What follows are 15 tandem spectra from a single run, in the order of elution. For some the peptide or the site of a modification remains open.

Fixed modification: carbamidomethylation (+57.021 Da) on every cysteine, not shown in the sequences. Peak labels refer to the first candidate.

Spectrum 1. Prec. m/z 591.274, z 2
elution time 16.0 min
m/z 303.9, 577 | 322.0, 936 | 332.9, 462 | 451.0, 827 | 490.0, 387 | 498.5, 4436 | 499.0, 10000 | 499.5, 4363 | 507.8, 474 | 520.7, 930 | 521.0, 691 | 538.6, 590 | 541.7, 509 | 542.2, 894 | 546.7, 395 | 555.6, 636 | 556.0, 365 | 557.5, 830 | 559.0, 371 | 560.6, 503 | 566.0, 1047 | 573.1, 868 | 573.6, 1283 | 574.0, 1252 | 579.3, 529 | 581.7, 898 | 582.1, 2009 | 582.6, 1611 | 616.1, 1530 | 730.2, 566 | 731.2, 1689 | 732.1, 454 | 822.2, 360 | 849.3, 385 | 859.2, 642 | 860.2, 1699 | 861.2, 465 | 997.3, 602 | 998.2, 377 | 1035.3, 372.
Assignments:
y6: 616.1
y7 +N(deam): 731.2
y8 +E: 860.2
y9 +H: 997.3
y9++: 499.0
y10++ +I: 555.6
b3 +AIH: 322.0
b4 +E: 451.0
b5 +N(deam): 566.0
b8 +GPE: 849.3
b10 +GE: 1035.3
precursor-H2O++: 582.1
y7 13C: 732.1
y8 13C: 861.2
y9 13C: 998.2
Possible peptides:
1. AIHEN(deam)GPEGEK (prob. 0.99)
Mods: deamidation on N5
Bond coverage: 7 of 10
Protein match: ATP synthase subunit alpha (atpA, A0A7Y2W768)

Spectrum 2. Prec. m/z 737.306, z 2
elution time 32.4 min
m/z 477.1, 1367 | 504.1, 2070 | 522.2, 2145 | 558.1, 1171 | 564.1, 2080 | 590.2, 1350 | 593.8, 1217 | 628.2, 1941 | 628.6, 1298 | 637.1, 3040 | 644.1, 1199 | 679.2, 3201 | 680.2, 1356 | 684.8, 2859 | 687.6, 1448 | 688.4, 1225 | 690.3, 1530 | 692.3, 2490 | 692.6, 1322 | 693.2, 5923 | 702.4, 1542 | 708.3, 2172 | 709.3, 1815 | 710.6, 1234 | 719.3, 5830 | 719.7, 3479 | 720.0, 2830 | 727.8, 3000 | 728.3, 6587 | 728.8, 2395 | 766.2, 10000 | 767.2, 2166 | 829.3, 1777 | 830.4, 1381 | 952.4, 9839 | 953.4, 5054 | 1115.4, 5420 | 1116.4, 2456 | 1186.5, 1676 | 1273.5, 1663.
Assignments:
y4: 564.1
y5 +D: 679.2
y6 +S: 766.2
y7 +W: 952.4
y7++: 477.1
y8 +Y: 1115.4
y8++: 558.1
y9 +A: 1186.5
y9++: 593.8
y10 +S: 1273.5
y10++: 637.1
b5: 522.2
b6 +W: 708.3
b6-H2O: 690.3
precursor-H2O++: 728.3
y5 13C: 680.2
y6 13C: 767.2
y7 13C: 953.4
y8 13C: 1116.4
Possible peptides:
1. VTSAYWSDNCDR (prob. 0.99)
Mods: only the fixed ones
Bond coverage: 7 of 11

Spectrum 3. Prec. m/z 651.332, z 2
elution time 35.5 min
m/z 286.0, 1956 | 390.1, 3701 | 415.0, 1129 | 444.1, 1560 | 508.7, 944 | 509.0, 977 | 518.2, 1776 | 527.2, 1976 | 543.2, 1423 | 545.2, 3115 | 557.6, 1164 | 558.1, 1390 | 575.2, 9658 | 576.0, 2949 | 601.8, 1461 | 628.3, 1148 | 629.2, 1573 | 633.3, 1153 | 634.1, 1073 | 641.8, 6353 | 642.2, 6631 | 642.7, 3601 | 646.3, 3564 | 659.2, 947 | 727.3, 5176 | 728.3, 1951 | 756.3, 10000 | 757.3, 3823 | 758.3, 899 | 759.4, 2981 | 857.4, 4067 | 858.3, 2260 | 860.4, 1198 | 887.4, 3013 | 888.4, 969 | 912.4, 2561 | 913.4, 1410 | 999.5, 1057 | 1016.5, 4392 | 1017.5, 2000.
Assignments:
y3 +SQR: 390.1
y4 +Q: 518.2
y5 +G: 575.2
y6 +A: 646.3
y7 +L: 759.4
y8 +Q: 887.4
y8++: 444.1
y9 +E: 1016.5
y9++: 508.7
y10++ +W: 601.8
b2 +VW: 286.0
b3 +E: 415.0
b4 +Q: 543.2
b6 +LA: 727.3
b8 +GQ: 912.4
b9 +S: 999.5
y6-NH3: 629.2
y6-H2O or a5: 628.3
precursor-H2O++: 642.2
y5 13C: 576.0
b6 13C: 728.3
y8 13C: 888.4
b8 13C: 913.4
y9 13C: 1017.5
Possible peptides:
1. VWEQLAGQSQR (prob. 0.65)
2. VWEQIAGQSQR (prob. 0.30)

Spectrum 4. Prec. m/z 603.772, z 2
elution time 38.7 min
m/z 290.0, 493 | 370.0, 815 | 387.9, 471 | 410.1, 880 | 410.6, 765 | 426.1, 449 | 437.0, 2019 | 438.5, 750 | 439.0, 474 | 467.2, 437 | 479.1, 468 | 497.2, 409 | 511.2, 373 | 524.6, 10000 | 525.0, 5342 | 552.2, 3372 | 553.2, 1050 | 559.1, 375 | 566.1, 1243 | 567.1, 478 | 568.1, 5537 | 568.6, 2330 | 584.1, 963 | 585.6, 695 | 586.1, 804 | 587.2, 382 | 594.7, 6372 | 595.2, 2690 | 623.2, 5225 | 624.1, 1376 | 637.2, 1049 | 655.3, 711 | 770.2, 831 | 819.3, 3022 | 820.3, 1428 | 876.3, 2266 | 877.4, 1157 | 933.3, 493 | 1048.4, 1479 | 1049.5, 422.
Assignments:
y2 +DR: 290.0
y3 +F: 437.0
y4 +D: 552.2
y5 +A: 623.2
y7 +PV: 819.3
y7++: 410.1
y8 +G: 876.3
y8++: 438.5
y9 +G: 933.3
y10 +N(deam): 1048.4
y10++: 524.6
y11++ +S: 568.1
b5: 387.9
b7 +PV: 584.1
b8 +A: 655.3
b9 +D: 770.2
b5-H2O: 370.0
b7-H2O: 566.1
b8-H2O: 637.2
precursor-H2O++: 594.7
y4 13C: 553.2
y5 13C: 624.1
y7 13C: 820.3
y8 13C: 877.4
y10 13C: 1049.5
Possible peptides:
1. ASN(deam)GGPVADFDR (prob. 0.98)
Mods: deamidation on N3
Bond coverage: 9 of 11

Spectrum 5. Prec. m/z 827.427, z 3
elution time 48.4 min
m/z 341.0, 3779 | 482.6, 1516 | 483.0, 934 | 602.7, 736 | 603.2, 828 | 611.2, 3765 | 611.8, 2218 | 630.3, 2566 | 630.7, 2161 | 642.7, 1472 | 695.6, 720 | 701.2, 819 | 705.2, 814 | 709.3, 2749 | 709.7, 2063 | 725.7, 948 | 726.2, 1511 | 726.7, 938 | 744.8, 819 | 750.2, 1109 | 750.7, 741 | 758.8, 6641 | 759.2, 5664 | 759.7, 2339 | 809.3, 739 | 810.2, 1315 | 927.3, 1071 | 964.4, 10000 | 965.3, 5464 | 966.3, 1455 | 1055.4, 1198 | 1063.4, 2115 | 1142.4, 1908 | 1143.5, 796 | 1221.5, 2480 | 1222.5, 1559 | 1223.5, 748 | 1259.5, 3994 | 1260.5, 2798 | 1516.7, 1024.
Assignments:
y9: 964.4
y9++: 482.6
y10 +V: 1063.4
y12 +PV: 1259.5
y12++: 630.3
b11: 1221.5
b11++: 611.2
b13++ +PV: 709.3
b14 +V: 1516.7
b14++: 758.8
a3: 341.0
b14-H2O++ or b14-NH3++: 750.2
y9 13C: 965.3
b11 13C: 1222.5
y12 13C: 1260.5
Possible peptides:
1. DRPKPLENAAEPVVPYAN(deam)GNTVK (prob. 0.45)
2. DRPKPLENAAEPVVPYANGN(deam)TVK (prob. 0.10)

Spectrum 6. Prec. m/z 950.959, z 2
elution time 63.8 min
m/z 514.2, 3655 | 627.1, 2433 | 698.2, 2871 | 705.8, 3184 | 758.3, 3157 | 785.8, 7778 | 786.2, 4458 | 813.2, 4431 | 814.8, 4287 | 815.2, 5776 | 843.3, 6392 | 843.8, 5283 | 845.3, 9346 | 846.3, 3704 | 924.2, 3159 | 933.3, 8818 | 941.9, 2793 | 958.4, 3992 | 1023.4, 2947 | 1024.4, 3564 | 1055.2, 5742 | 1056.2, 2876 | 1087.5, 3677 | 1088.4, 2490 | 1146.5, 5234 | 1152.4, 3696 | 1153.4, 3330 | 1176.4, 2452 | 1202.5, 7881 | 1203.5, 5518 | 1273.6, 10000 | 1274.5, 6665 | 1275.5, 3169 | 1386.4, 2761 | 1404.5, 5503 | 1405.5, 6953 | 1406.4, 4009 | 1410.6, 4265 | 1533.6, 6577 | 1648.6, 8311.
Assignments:
y4: 514.2
y6 +ED: 758.3
y7 +S: 845.3
y8 +I: 958.4
y9 +E: 1087.5
y10 +D: 1202.5
y11 +A: 1273.6
y12 +H: 1410.6
y12++: 705.8
y13++ +C: 785.8
y14++ +D: 843.3
b5: 627.1
b6 +A: 698.2
b7 +D: 813.2
b9 +EI: 1055.2
b12 +SED: 1386.4
b8-H2O: 924.2
y7 13C: 846.3
b9 13C: 1056.2
y9 13C: 1088.4
y10 13C: 1203.5
y11 13C: 1274.5
Possible peptides:
1. TLDCHADEISEDIIIR with an M+1 precursor (prob. 0.99)
Mods: only the fixed ones
Bond coverage: 10 of 15

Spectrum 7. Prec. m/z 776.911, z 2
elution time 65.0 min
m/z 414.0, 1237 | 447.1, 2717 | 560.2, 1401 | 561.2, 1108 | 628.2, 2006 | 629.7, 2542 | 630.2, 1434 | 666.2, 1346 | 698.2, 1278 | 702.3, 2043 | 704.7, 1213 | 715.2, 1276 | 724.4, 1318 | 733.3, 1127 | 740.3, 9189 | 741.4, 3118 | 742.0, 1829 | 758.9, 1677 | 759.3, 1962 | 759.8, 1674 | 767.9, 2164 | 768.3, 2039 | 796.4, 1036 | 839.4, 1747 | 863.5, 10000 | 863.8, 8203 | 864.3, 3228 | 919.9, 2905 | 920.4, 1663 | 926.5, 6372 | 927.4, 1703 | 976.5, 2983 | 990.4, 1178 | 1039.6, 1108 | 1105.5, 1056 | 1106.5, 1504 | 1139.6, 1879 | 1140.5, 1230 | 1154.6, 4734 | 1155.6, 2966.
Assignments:
y4: 447.1
y5 +L: 560.2
y9: 976.5
y10 +Y: 1139.6
b5: 414.0
b11: 1106.5
precursor-H2O++: 767.9
y10 13C: 1140.5
Possible peptides:
1. AALSAYTSN(deam)LLSQGR (prob. 0.20)
2. AALSAYTSNLLSQGR with an M+1 precursor (prob. 0.15)
3. EKRIVSTFDEATR with an M+1 precursor (prob. 0.10)

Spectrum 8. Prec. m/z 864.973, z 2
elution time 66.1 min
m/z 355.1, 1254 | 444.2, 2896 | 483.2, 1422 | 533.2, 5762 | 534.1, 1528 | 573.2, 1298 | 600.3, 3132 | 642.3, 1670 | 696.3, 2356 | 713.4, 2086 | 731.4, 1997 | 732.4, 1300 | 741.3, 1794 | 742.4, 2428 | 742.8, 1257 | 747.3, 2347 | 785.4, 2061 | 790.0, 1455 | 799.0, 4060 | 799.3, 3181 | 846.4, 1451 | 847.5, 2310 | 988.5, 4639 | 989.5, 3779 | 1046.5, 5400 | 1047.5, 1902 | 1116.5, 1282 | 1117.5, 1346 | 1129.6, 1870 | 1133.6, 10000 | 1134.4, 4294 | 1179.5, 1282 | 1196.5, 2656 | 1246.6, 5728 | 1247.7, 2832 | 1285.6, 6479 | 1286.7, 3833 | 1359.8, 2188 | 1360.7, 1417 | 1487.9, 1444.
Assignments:
y4: 444.2
y5 +R: 600.3
y6 +F: 747.3
y9 +GGQ: 989.5
y10 +G: 1046.5
y11 +S: 1133.6
y12 +I: 1246.6
y13 +I: 1359.8
y15 +GA: 1487.9
b5: 483.2
b12: 1129.6
b13 +R: 1285.6
b15++ +PT: 742.4
b16++ +L: 799.0
y11-NH3: 1116.5
y10 13C: 1047.5
y11 13C: 1134.4
y12 13C: 1247.7
b13 13C: 1286.7
y13 13C: 1360.7
Possible peptides:
1. LQGAIISGGGQFRPTLN (prob. 0.99)
Mods: none
Bond coverage: 11 of 16

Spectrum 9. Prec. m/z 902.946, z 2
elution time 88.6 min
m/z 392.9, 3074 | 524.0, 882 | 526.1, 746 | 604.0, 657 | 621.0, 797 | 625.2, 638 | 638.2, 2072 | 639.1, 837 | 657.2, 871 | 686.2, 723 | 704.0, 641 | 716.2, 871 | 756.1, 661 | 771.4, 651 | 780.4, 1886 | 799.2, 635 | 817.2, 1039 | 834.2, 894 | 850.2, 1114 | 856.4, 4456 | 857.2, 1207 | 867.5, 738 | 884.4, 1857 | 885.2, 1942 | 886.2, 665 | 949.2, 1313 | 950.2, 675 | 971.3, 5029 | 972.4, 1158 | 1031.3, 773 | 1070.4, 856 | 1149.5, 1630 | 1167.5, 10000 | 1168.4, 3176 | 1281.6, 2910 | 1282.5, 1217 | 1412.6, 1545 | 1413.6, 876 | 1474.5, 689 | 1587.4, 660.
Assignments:
y6: 686.2
y7 +L: 799.2
y8 +G: 856.4
y9 +N(deam): 971.3
y10 +V: 1070.4
y11 +P: 1167.5
y12 +N: 1281.6
y13 +M: 1412.6
y14++ +F: 780.4
b3 +NMF: 392.9
b4 +M: 524.0
b5 +N: 638.2
b7 +PV: 834.2
b8 +N(deam): 949.2
b13: 1474.5
y11-H2O: 1149.5
b5-NH3: 621.0
b7-NH3: 817.2
b5 13C: 639.1
y8 13C: 857.2
b8 13C: 950.2
y9 13C: 972.4
y11 13C: 1168.4
y12 13C: 1282.5
y13 13C: 1413.6
Possible peptides:
1. NMFMNPVN(deam)GLFAHLAK (prob. 0.98)
Mods: deamidation on N8
Bond coverage: 10 of 15

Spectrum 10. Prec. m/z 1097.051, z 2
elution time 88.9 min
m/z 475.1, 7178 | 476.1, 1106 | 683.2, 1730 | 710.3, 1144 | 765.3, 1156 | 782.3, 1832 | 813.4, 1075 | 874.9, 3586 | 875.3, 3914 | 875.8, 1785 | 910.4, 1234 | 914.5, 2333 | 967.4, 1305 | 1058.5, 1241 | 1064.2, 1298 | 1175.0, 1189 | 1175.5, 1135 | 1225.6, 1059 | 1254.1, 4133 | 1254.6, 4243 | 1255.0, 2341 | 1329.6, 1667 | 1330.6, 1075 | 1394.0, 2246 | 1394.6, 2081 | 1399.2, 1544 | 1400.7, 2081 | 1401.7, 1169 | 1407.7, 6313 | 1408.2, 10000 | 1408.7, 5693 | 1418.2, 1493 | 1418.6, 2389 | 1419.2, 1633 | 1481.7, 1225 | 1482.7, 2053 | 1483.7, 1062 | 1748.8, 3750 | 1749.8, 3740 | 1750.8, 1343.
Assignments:
y6: 710.3
y9 +ASV: 967.4
y13: 1394.6
y14 +S: 1481.7
y17 +PGL: 1748.8
y17++: 875.3
y18++ +A: 910.4
b13: 1225.6
b16 +ASV: 1482.7
a8: 683.2
b16 13C: 1483.7
y17 13C: 1749.8
Possible peptides:
1. MVAAAPGLSAEQVASVTADFEK with an M+1 precursor (prob. 0.90)
Mods: none
Bond coverage: 6 of 21

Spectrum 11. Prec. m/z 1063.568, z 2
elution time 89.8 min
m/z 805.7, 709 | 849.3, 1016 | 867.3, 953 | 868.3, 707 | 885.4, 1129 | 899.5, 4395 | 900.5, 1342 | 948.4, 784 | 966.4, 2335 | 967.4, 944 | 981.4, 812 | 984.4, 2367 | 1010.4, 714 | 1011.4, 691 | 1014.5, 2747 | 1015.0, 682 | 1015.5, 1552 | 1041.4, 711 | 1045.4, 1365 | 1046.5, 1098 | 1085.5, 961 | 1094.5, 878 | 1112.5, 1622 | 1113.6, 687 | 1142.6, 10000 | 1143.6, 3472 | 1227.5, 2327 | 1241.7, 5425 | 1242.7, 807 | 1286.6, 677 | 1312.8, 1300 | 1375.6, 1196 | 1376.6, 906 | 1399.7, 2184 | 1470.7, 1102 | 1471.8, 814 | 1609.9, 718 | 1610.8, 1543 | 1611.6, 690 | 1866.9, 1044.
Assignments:
y8: 899.5
y9 +D: 1014.5
y10 +A: 1085.5
y11 +G: 1142.6
y12 +V: 1241.7
y13 +A: 1312.8
y14 +S: 1399.7
y15 +A: 1470.7
b10: 885.4
b11 +V: 984.4
b12 +G: 1041.4
b13 +A: 1112.5
b14 +D: 1227.5
b20: 1866.9
b10-H2O: 867.3
b11-H2O: 966.4
b13-H2O: 1094.5
y8 13C: 900.5
b11-H2O 13C: 967.4
b13 13C: 1113.6
y11 13C: 1143.6
y12 13C: 1242.7
y15 13C: 1471.8
Possible peptides:
1. SGPVDTVASAVGADPSTQILLK (prob. 0.90)
Mods: none
Bond coverage: 9 of 21

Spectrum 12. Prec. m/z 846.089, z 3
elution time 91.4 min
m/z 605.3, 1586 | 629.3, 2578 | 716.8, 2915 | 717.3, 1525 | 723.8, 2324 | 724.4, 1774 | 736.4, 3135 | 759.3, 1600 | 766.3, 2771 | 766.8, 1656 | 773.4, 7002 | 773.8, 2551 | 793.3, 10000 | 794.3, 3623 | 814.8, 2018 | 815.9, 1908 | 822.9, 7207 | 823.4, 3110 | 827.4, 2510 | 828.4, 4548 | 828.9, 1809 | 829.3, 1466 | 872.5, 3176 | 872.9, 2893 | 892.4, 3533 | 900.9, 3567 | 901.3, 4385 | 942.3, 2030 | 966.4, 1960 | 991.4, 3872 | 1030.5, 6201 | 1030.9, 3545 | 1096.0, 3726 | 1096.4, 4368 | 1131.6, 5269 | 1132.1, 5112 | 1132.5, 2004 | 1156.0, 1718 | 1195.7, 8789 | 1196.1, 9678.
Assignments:
y5: 605.3
y6 +M: 736.4
y7 +G: 793.3
y8 +V: 892.4
y9 +V: 991.4
b13++: 723.8
b14++ +V: 773.4
b15++ +V: 822.9
b16++ +V: 872.5
b17++ +G: 901.3
b18++ +M: 966.4
b19++ +Q: 1030.5
b20++ +M: 1096.4
b21++ +A: 1131.6
b22++ +Q: 1196.1
y7 13C: 794.3
Possible peptides:
1. IGGFCHLYIGQEAVVVGMQMAQK (prob. 0.90)
Mods: only the fixed ones
Bond coverage: 10 of 22

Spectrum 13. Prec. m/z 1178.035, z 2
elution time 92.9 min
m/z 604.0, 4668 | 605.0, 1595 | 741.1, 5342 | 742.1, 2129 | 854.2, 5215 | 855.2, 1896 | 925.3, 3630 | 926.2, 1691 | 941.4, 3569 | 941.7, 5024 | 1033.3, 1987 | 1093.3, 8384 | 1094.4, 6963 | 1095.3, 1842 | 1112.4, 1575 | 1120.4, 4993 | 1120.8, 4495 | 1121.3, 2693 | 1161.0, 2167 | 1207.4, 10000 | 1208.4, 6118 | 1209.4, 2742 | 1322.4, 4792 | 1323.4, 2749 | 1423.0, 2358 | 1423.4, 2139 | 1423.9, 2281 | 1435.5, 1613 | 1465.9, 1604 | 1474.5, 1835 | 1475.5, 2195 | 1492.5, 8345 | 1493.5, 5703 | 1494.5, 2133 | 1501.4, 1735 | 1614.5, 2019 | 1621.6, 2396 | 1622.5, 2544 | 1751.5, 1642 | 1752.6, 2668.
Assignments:
y6: 741.1
y7 +L: 854.2
y8 +A: 925.3
y10 +PA: 1093.3
y11 +D: 1208.4
y12 +N: 1322.4
y13 +L: 1435.5
y14 +G: 1492.5
y15 +E: 1621.6
y17++ +FL: 941.7
y20++ +NED: 1120.4
b9: 1033.3
b14: 1501.4
b15 +L: 1614.5
b16 +H: 1751.5
y14-H2O: 1474.5
y14-NH3: 1475.5
y5 or b5-NH3: 604.0
y6 13C: 742.1
y7 13C: 855.2
y8 13C: 926.2
y10 13C: 1094.4
y11 13C: 1209.4
y12 13C: 1323.4
y14 13C: 1493.5
y15 13C: 1622.5
Possible peptides:
1. DNEDFLEGLNDPAALHGAWDR (prob. 0.85)
Mods: none
Bond coverage: 12 of 20

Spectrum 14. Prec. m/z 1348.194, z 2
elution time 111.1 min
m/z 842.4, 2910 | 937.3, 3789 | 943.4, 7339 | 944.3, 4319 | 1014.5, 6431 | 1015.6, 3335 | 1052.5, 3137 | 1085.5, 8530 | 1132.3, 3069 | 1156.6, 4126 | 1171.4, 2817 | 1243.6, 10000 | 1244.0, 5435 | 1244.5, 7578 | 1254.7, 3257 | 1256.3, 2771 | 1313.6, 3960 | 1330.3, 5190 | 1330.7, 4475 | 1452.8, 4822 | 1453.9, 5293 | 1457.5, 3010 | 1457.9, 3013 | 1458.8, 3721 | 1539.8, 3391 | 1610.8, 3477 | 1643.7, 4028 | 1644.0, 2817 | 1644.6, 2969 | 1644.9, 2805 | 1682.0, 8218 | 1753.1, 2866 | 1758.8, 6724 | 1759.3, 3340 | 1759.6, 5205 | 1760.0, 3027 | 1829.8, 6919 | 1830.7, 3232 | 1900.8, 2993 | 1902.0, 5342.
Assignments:
y11: 943.4
y12 +A: 1014.5
y13 +A: 1085.5
y14 +A: 1156.6
y15 +S: 1243.6
y17 +DV: 1457.9
y19 +GE: 1643.7
y20 +D: 1758.8
y21 +A: 1829.8
y22 +A: 1900.8
b11: 1052.5
b15: 1452.8
b16 +S: 1539.8
b17 +A: 1610.8
b18 +A: 1682.0
b19 +A: 1753.1
y11 13C: 944.3
y12 13C: 1015.6
b15 13C: 1453.9
y21 13C: 1830.7
Possible peptides:
1. VN(deam)ALIAVLAADGEDVSAAASSAGSAAPAPK (prob. 0.75)

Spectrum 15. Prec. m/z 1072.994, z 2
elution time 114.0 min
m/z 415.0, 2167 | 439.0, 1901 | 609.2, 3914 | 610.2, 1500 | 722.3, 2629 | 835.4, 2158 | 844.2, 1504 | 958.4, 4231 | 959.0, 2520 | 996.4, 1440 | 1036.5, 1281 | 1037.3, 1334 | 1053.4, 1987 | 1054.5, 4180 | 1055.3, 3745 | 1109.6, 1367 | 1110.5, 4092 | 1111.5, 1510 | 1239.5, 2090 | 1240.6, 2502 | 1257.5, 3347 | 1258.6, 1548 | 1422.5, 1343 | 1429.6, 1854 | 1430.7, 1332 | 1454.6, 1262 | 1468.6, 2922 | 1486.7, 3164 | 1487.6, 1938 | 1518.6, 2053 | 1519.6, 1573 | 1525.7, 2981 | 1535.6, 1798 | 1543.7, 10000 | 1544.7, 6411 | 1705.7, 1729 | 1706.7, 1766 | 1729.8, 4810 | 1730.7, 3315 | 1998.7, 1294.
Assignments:
y3 +YEK: 439.0
y5 +GL: 609.2
y6 +L: 722.3
y7 +L: 835.4
y9 +SM: 1053.4
y10 +G: 1110.5
y11 +F: 1257.5
y13 +GD: 1429.6
y14 +G: 1486.7
y15 +G: 1543.7
y16 +W: 1729.8
y17++ +W: 958.4
b3 +NNW: 415.0
b13: 1422.5
b14 +L: 1535.6
b16 +GL: 1705.7
y9-NH3: 1036.5
y11-H2O: 1239.5
y11-NH3: 1240.6
y14-H2O: 1468.6
y15-H2O: 1525.7
b14-NH3: 1518.6
y5 13C: 610.2
y10 13C: 1111.5
y11 13C: 1258.6
y13 13C: 1430.7
y14 13C: 1487.6
b14-NH3 13C: 1519.6
y15 13C: 1544.7
b16 13C: 1706.7
y16 13C: 1730.7
Possible peptides:
1. NNWWGGGDFGSMLLGLYEK with an M+1 precursor (prob. 0.90)
Mods: none
Bond coverage: 12 of 18

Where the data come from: The biological material was derived from Rhizobium cf. leguminosarum. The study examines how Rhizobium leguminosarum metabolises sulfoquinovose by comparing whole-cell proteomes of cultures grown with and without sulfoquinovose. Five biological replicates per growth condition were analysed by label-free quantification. Sample conditions: material: whole cell lysate; treatment: sulfoquinovose. The peptides result from digestion with trypsin. Precursors were fragmented using CID; instrument: LTQ Orbitrap Elite. Fragment m/z values are accurate only to about 0.5.